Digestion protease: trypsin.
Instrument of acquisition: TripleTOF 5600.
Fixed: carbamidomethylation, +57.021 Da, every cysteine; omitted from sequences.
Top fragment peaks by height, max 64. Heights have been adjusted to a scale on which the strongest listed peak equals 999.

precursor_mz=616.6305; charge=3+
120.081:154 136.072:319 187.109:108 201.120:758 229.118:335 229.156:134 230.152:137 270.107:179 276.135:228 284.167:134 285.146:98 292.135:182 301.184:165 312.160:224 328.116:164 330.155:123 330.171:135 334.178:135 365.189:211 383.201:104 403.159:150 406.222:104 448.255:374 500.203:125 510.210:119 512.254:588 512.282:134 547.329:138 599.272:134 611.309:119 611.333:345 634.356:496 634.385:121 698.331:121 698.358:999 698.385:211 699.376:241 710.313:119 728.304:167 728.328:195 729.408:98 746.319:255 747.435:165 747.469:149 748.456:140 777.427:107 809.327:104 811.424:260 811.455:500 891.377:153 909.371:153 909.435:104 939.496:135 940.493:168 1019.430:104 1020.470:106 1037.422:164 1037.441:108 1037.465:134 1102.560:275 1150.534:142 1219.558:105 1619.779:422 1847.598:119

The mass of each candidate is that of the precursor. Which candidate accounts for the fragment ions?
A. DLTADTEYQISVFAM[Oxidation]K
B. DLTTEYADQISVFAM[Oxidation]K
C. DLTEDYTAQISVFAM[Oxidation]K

DLTADTEYQISVFAM[Oxidation]K, option A. The matched b and y ions number 15 for A, 13 for B and 13 for C.

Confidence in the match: very strong
Ion assignments: 120.081 is immonium F; 187.109 is internal SV; 201.120 is a2; 229.118 is b2; 230.152 is y2-CH4SO; 276.135 is y2-H2O; 301.184 is y3-CH4SO; 312.160 is b3-H2O; 330.171 is b3; 334.178 is internal SVF; 365.189 is y3; 406.222 is y7^2; 448.255 is y4-CH4SO; 512.254 is y4; 599.272 is b6-H2O; 611.333 is y5; 634.356 is y6-CH4SO; 698.358 is y6; 728.304 is b7-H2O; 746.319 is b7; 747.435 is y7-CH4SO; 811.424 is y7; 891.377 is b8-H2O; 909.371 is b8; 939.496 is y8; 1019.430 is b9-H2O; 1037.441 is b9; 1102.560 is y9; 1150.534 is b10; 1219.558 is b11-H2O; 1619.779 is y14